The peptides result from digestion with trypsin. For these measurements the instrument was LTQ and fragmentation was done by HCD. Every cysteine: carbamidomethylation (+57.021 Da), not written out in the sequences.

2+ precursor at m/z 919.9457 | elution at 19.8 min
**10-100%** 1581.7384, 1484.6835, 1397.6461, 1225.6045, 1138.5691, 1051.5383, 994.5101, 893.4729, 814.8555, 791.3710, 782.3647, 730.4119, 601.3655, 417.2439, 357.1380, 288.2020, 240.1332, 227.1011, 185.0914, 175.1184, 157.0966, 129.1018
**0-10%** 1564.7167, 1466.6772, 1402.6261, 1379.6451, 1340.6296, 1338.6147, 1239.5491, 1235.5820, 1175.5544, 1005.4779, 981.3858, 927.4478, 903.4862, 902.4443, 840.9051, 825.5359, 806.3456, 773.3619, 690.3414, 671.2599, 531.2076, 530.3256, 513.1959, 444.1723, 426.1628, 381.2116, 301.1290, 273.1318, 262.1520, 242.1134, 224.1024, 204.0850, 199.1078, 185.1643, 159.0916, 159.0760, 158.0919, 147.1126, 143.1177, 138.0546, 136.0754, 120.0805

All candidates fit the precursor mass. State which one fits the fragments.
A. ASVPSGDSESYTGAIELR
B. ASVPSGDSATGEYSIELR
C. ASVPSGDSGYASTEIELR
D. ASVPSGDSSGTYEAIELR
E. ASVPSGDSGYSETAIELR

Answer: D, ASVPSGDSSGTYEAIELR. The counts of b and y ions that match are 14 for A, 13 for B, 13 for C, 18 for D and 14 for E.

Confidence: 99%
Ion assignments:
  136.08 imm(Y)
  157.10 int PS-CO
  158.09 y1-NH3+
  159.08 b2+
  175.12 y1+
  185.09 int PS
  224.10 int PSG-H2O
  240.13 b3-H2O+
  242.11 int PSG
  288.20 y2+
  357.14 int PSGD
  417.24 y3+
  444.17 int PSGDS
  530.33 y4+
  601.37 y5+
  730.41 y6+
  782.36 y15-H2O++
  791.37 y15++
  840.91 y16++
  893.47 y7+
  994.51 y8+
  1051.54 y9+
  1138.57 y10+
  1225.60 y11+
  1340.63 y12+
  1379.65 y13-H2O+
  1397.65 y13+
  1466.68 y14-H2O+
  1484.68 y14+
  1564.72 y15-NH3+
  1581.74 y15+